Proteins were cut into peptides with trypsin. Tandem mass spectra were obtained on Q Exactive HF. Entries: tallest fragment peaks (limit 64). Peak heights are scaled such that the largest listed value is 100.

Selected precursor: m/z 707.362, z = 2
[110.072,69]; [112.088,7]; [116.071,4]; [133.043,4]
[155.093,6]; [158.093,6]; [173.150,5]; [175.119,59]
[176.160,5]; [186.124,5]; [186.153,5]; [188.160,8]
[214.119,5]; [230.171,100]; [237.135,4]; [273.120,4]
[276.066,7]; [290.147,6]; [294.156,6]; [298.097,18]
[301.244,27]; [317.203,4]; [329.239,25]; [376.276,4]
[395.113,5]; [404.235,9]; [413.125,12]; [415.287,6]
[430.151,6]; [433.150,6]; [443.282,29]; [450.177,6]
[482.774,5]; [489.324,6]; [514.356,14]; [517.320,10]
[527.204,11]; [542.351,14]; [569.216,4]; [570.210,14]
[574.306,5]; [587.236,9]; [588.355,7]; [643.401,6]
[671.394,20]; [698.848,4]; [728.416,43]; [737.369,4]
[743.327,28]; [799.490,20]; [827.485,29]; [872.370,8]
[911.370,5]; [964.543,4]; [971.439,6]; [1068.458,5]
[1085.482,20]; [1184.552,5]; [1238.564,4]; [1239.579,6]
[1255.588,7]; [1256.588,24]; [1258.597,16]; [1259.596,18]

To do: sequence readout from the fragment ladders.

At charge 2+, a precursor m/z of 707.362 gives a neutral mass of 1412.709 Da.

y series, C-terminal residue first, counted from water plus a proton (19.018):
y1 175.119: +156.101 = R
y2 290.147: +115.028 = D
y3 450.177: +160.030 = C(+57.02)
y4 587.236: +137.059 = H
y? 743.327: +156.091 = a gap consistent with R, or G + V
y? 872.370: +129.043 = E
y? 971.439: +99.069 = V
y? 1085.482: +114.043 = N
Subtracting the last y ion from MH+: 328.23 = V with the terminal +229.16

b series, reading in from the N-terminus, initial value a proton (1.007):
b1 329.239: +328.232 = V with the terminal +229.16
b2 443.282: +114.043 = N
b3 542.351: +99.069 = V
b4 671.394: +129.043 = E
b5 728.416: +57.022 = G
b6 827.485: +99.069 = V
b7 964.543: +137.058 = H
Whole peptide (MH+, less water) minus the last b ion: 431.16 = a gap, not read here

Assigned peptide (+229.16)-VNVEGVHC(+57.02)DR, theoretical mass 1412.703 Da.

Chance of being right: 99%
Fragment matches: 110.072 H immonium, 112.088 R-NH3 immonium, 133.043 C(cam) immonium, 158.093 y1-NH3, 175.119 y1, 186.124 int NV-CO, 214.119 int NV, 230.171 whole tag, 237.135 int VH, 273.120 y2-NH3, 276.066 int C(+57.02)D, 290.147 y2, 294.156 int GVH, 298.097 int HC(+57.02), 301.244 a1, 329.239 b1, 413.125 int HC(+57.02)D, 415.287 a2, 433.150 y3-NH3, 443.282 b2, 450.177 y3, 482.774 b7++, 514.356 a3, 542.351 b3, 570.210 y4-NH3, 587.236 y4, 643.401 a4, 671.394 b4, 698.848 prec-NH3++, 728.416 b5, 743.327 y6, 799.490 a6, 827.485 b6, 872.370 y7, 964.543 b7, 971.439 y8, 1068.458 y9-NH3, 1085.482 y9